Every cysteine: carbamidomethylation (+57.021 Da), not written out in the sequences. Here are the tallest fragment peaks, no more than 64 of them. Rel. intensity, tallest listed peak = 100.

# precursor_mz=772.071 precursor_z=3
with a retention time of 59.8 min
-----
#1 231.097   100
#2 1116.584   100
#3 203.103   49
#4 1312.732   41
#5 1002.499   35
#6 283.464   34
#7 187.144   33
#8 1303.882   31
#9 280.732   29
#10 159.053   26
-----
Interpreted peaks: 1116.584 = y10; 1312.732 = y12 +PV; 231.097 = b2 +TE; 1002.499 = b9; 203.103 = a2
Proposed peptides: {"TEVDAIMKNPVSGEDQQLLVK": "possible, 60%"}

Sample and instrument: The sample is from Aspergillus brasiliensis CBS 101740. Sample conditions: strain: CBS 101740; material: conidia; treatment: untreated control; dose: 0 J/cm2. The sample was digested using trypsin. Data were collected on Q Exactive HF.